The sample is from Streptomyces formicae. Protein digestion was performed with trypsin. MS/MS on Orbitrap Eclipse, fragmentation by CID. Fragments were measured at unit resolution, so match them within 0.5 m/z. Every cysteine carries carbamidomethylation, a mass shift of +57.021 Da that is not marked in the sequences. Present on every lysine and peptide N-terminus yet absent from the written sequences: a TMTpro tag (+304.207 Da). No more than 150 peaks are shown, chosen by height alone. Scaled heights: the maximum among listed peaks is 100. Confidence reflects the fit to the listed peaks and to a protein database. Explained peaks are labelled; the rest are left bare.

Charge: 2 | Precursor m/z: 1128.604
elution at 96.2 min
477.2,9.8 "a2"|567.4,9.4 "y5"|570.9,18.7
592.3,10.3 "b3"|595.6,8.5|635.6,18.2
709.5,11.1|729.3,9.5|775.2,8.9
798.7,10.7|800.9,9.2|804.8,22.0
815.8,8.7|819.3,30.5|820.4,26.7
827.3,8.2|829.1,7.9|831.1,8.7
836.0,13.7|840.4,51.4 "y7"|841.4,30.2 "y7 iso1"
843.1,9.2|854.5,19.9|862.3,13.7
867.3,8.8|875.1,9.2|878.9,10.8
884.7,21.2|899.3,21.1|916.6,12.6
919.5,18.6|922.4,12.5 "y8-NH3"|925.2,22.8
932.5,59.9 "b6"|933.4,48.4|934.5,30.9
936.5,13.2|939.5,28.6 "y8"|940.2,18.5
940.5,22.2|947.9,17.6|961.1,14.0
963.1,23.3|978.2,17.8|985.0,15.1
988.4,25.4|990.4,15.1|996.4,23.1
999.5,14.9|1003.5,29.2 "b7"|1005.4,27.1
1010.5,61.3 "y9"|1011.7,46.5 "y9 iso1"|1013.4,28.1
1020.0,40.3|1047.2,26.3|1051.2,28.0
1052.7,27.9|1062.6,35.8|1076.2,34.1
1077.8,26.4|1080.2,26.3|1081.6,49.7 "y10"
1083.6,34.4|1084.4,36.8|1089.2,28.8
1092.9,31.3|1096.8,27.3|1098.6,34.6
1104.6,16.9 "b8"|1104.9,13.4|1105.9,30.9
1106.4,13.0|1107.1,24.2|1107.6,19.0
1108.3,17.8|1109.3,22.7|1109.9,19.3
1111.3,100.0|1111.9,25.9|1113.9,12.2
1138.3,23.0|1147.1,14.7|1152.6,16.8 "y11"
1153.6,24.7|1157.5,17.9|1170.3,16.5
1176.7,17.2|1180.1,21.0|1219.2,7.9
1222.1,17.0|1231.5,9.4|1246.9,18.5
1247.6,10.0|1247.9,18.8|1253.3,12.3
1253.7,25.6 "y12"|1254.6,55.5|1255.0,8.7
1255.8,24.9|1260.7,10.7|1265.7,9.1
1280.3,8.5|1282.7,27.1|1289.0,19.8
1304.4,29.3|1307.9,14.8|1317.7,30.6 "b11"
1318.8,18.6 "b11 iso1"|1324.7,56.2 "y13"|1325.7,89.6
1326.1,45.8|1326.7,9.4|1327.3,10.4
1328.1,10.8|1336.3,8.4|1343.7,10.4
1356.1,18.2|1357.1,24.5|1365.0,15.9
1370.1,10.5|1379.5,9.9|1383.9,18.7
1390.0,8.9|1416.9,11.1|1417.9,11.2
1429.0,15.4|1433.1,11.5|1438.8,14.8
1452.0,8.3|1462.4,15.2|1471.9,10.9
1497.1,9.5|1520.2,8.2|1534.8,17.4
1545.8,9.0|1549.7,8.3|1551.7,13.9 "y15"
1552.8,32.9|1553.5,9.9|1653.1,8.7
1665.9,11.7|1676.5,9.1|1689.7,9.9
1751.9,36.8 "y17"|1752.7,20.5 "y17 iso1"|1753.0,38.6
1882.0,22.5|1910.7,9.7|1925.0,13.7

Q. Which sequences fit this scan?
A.
- AESLNLATAAAVCLYASAR: 0.99

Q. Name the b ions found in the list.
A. b3, b6, b7, b8 and b11.

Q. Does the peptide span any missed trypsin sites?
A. No, none.